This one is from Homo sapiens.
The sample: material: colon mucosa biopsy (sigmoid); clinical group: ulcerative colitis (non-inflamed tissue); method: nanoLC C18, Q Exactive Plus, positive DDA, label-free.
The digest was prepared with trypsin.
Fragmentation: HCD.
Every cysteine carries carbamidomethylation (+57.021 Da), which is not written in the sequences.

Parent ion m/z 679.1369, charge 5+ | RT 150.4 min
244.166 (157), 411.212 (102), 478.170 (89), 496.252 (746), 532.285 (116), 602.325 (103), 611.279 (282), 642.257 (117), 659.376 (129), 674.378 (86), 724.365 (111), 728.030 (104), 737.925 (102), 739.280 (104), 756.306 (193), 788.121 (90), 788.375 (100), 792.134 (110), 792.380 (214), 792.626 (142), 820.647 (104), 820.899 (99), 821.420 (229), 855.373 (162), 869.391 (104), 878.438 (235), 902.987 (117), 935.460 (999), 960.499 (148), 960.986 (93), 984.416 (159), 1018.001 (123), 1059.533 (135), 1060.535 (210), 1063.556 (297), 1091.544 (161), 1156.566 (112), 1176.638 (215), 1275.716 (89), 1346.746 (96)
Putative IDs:
1) ILNN[Deamidated]GHAFNVEFDDSQDKAVLKGGPLDGTYR: favoured
2) ILN[Deamidated]NGHAFNVEFDDSQDKAVLKGGPLDGTYR: outside chance
3) ILNNGHAFN[Deamidated]VEFDDSQDKAVLKGGPLDGTYR: outside chance
The fragments leave the site open.
Species: Homo sapiens | Precursor neutral mass: 3390.648 Da
Labelled peaks (top candidate): {"y(7)^2": 411.212, "y(4)": 496.252, "y(10)^2": 532.285, "y(17)^3": 602.325, "y(5)": 611.279, "y(6)": 724.365, "y(20)^3": 728.030, "y(14)^2": 737.925, "y(7)": 821.420, "y(8)": 878.438, "y(17)^2": 902.987, "y(9)": 935.460, "y(18)^2": 960.499, "y(10)": 1063.556, "y(20)^2": 1091.544, "y(11)": 1176.638, "y(12)": 1275.716, "y(13)": 1346.746}